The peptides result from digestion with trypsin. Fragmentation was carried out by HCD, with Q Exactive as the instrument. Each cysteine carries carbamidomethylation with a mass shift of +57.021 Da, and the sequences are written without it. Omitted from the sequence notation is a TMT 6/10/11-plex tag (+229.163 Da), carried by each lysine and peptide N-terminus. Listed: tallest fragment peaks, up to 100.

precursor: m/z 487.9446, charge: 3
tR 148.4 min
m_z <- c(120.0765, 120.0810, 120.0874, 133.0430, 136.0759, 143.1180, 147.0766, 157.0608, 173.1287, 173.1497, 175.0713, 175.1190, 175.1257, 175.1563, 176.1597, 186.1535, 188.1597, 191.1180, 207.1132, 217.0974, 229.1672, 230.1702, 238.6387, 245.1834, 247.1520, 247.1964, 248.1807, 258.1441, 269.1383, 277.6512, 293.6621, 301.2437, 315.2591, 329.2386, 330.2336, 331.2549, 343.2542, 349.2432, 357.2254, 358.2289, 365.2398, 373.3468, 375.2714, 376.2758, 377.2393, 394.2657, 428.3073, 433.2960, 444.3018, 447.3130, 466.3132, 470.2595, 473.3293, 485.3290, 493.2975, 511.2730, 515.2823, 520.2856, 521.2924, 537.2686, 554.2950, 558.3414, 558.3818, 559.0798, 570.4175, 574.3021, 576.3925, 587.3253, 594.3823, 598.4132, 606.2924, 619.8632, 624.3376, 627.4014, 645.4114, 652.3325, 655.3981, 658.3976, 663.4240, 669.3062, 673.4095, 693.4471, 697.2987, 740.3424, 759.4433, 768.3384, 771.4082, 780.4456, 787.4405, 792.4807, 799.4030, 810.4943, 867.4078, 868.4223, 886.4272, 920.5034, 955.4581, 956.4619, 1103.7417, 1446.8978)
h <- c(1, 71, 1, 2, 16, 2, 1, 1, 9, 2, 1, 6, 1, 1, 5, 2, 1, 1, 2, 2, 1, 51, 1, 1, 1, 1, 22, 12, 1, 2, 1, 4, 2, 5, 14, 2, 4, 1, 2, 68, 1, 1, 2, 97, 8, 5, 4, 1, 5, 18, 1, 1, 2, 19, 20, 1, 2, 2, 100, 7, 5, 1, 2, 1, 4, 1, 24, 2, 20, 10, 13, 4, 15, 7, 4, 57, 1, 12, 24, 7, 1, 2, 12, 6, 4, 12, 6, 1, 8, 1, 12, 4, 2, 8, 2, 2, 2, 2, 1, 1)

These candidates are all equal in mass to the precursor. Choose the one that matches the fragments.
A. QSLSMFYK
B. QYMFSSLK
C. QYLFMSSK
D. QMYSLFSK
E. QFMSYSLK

Which one? B, QYMFSSLK. Matched b and y ion counts: 3 for A, 10 for B, 3 for C, 4 for D and 5 for E.

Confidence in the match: 99%
Fragment assignments: imm F 120.0810 | imm Y 136.0759 | int(SS-CO) 147.0766 | int(SS-H2O) 157.0608 | int(SS) 175.0713 | whole tag 230.1702 | y2++ 245.1834 | a1 330.2336 | b1 358.2289 | y1 376.2758 | a2 493.2975 | b2 521.2924 | y3-H2O 558.3818 | y3 576.3925 | a3 624.3376 | y4-H2O 645.4114 | b3 652.3325 | y4 663.4240 | a4 771.4082 | y5-H2O 792.4807 | b4 799.4030 | y5 810.4943 | b5-H2O 868.4223 | b5 886.4272 | b6-H2O 955.4581 | b6-H2O M+1 956.4619